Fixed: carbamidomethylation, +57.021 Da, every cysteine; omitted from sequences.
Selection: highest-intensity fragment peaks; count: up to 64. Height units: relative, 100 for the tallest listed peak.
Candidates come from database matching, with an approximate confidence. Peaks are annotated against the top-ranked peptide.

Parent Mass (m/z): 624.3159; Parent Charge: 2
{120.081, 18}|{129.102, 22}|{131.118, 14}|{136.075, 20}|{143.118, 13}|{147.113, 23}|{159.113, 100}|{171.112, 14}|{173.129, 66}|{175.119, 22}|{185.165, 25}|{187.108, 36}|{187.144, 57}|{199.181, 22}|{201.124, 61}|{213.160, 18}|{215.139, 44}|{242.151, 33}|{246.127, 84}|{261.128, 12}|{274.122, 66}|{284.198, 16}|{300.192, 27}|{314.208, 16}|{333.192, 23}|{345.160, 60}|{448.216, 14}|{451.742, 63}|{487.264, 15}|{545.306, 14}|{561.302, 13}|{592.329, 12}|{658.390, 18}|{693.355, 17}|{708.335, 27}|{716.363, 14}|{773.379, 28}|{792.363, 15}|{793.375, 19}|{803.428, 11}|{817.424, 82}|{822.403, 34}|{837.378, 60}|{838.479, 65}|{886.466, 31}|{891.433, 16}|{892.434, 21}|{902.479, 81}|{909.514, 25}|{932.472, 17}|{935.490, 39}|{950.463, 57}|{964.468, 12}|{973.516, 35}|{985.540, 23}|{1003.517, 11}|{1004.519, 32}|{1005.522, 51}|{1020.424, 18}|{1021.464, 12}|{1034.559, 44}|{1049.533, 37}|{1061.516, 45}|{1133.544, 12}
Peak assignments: 147.113 -> y1 | 333.192 -> y2 | 803.428 -> y6 | 932.472 -> y7 | 1061.516 -> y8 | 187.108 -> b2 | 129.102 -> y1-H2O | 159.113 -> a2
Assignment: SVEEEELVWK, strong
Elemental formula: C56H86N12O20 | Precursor error: +7.3 ppm | Share of listed intensity explained: 14% | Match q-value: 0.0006 | Measured neutral mass: 1246.617 Da | Order taken from the database: S1-V2, E5-V8
Apparently also in the isolation window: CLAPM[Oxidation]LAEAVR/2 at m/z 623.82, with 175.119 -> y1 | 274.122 -> b2 | 345.160 -> b3 | 545.306 -> y5 | 658.390 -> y6 | 902.479 -> y8 | 973.516 -> y9

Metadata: The sample is from Scophthalmus maximus. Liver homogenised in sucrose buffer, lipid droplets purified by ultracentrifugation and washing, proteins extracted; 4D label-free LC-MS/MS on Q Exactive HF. Protease for the digest: trypsin. Note that the data were acquired on Q Exactive HF with HCD fragmentation.